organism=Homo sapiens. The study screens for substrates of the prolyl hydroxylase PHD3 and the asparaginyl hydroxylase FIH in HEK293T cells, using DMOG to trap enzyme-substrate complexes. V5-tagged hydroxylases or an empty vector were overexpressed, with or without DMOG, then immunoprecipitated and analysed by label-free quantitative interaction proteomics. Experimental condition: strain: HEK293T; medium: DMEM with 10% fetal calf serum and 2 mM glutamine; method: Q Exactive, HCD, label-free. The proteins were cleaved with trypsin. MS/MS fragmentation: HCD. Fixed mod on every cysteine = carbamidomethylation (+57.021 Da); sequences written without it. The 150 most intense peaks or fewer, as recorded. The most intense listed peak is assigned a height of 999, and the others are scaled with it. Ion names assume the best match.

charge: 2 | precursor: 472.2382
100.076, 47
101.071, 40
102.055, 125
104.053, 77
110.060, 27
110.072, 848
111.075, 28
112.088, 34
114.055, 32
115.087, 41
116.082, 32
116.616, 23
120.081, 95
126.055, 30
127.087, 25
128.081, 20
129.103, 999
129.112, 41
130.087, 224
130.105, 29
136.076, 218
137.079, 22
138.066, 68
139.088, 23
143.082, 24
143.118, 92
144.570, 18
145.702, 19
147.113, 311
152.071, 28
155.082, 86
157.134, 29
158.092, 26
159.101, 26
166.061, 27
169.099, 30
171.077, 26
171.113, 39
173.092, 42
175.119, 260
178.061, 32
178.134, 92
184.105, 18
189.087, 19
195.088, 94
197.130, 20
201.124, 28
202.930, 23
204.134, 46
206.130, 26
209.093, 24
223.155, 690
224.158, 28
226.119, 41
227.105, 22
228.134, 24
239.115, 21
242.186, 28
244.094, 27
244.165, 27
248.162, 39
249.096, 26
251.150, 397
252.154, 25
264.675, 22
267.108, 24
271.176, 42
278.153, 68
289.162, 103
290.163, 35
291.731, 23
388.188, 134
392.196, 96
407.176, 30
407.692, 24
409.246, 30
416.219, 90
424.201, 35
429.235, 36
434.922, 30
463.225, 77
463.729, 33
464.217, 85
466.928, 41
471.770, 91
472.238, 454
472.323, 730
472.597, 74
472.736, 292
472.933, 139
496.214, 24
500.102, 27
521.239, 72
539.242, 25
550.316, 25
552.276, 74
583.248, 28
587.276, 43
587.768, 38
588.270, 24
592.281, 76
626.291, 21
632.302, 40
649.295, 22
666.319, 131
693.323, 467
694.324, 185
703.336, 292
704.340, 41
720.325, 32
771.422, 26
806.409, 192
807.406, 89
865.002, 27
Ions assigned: 147.113 [y1 +K], 278.153 [y2 +M], 392.196 [y3 +N], 521.239 [y4 +E], 592.281 [y5 +A], 693.323 [y6 +T], 806.409 [y7 +I], 251.150 [b2 +HI], 552.276 [b5 +TAE], 666.319 [b6 +N], 129.103 [y1-H2O], 130.087 [y1-NH3], 649.295 [b6-NH3], 223.155 [a2], 472.238 [prec++], 155.082 [int. TA-H2O], 173.092 [int. TA], 244.094 [int. EN], 102.055 [imm(E)], 104.053 [imm(M)], 110.072 [imm(H)], 111.075 [imm(H) iso1], 130.105 [y1-H2O iso1], 224.158 [a2 iso1], 252.154 [b2 iso1], 472.736 [prec++ iso1], 694.324 [y6 iso1], 807.406 [y7 iso1]
Possible identities:
#1 HITAENMK (confidence 99%)
Modified residues: none
Formula: C39H66N12O13S
Calculated monoisotopic mass: 942.4593 Da
Precursor mass error: +2.7 ppm
Bonds covered: 7 of 7
Protein: Coiled-coil domain-containing protein 66 (CCDC66, A2RUB6)
Location: 139-146
Species: Homo sapiens
Measured neutral mass: 942.462 Da
Order taken from the database: none